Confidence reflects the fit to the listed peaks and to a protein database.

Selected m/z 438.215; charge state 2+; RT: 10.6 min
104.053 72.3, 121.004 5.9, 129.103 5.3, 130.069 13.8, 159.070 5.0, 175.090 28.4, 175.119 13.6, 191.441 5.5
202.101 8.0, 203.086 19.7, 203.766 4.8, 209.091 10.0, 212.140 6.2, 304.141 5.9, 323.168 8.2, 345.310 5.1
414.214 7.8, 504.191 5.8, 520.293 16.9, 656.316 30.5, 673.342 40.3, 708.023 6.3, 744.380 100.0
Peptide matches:
- MAHTM[+15.9949]IR - leaning, 75%
- MAH[+15.9949]TMIR - doubtful, 15%
Protein: Aldoketomutase (gloA, A0A4P9C6D6)
Protein positions: 6-12
Measured neutral mass: 874.415 Da
Assignments for the leading candidate: 175.119 (y1+), 673.342 (y5+), 744.380 (y6+), 203.086 (b2+), 656.316 (y5-NH3+), 175.090 (a2+), 104.053 (imm. M)

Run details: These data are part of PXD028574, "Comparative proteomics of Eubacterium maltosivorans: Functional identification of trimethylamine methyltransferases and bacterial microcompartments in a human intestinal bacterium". The sample was prepared from Eubacterium maltosivorans. Experimental condition: material: cells; medium: basal medium with 2.5 g/L peptone and 2.5 g/L yeast extract; treatment: carnitine; dose: 20 mM; time: late exponential phase. Enzyme used for proteolysis: trypsin. Acquisition details: instrument Orbitrap Exploris 480, fragmentation HCD.